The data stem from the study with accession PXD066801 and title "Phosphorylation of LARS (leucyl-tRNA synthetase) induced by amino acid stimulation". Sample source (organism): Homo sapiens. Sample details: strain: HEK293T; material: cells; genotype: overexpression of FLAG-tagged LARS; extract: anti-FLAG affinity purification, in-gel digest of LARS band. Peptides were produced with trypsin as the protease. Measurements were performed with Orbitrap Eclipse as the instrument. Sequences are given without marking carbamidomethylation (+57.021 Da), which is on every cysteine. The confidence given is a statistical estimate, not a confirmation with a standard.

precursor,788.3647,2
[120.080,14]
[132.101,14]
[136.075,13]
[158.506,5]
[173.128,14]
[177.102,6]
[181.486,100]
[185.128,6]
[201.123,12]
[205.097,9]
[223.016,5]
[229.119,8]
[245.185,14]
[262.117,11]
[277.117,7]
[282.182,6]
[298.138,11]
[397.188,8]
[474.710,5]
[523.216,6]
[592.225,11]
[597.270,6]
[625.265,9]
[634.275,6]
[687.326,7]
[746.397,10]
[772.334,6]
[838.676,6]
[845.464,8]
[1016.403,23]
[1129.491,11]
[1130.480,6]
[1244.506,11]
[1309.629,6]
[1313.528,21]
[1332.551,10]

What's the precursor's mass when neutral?
It comes to 1574.715 Da, via (m/z − 1.00728) × 2.

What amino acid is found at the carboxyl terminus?
Leucine or isoleucine, L/I.

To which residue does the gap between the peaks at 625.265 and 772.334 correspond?
The distance between the peaks is 147.069, which fits the residue mass of phenylalanine (F), 147.068.

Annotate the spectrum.
- y1, 132.101
- y2, 245.185
- b2, 205.097
- b3, 262.117
- b6, 625.265
- b7, 772.334
- b9, 1016.403
- b10, 1129.491
- b11, 1244.506
- b12-H2O, 1313.528
- a2, 177.102
- a6, 597.270
- imm(F), 120.080
- imm(Y), 136.075

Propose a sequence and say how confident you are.
GFGYAEFEDLDSLL [secure]

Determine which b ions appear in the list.
b2, b3, b6, b7, b9, b10 and b11.

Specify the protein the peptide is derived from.
Eukaryotic translation initiation factor 4B (EIF4B, P23588), residues 138 to 151.

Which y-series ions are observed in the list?
y1 and y2.